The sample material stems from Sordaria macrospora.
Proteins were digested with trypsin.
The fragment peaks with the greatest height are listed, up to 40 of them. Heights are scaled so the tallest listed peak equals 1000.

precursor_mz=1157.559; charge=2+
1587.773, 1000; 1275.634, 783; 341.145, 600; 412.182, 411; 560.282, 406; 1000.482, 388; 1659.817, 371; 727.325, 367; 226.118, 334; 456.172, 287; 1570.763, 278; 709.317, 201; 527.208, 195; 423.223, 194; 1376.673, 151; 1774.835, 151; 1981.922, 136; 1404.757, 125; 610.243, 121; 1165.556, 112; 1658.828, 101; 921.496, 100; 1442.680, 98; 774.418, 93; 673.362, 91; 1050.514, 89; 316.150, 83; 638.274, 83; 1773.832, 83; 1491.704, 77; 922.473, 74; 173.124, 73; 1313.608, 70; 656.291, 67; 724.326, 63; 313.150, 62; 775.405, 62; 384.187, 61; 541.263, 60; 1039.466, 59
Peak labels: 423.223 y3+, 560.282 y4+, 673.362 y5+, 774.418 y6+, 921.496 y7+, 1050.514 y8+, 1275.634 y10+, 1376.673 y11+, 1587.773 y13+, 1658.828 y14+, 1773.832 y15+, 316.150 b3+, 541.263 b5+, 656.291 b6+, 727.325 b7+, 1039.466 b10+, 1570.763 y13-NH3+, 1981.922 y17-NH3+, 638.274 b6-H2O+, 709.317 b7-H2O+, 226.118 PQ internal, 313.150 PNT internal, 341.145 DPQ internal, 384.187 APNT internal, 412.182 PQDA internal, 456.172 DPQD internal, 1774.835 y15+ 13C
Match: TVDPQDAPNTPQEFTIHFEK
Reliability: high, 99%
Monoisotopic mass: 2313.0913 Da
Explained intensity: 78%
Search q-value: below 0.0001
Protein: Argininosuccinate synthase (SMACR_05724, A0A8S9A3T6)
Protein positions: 215-234
Organism: Sordaria macrospora
Observed mass: 2313.103 Da
Order taken from the database: T1-D3, P4-Q5, P8-N9, P11-Q12, F18-K20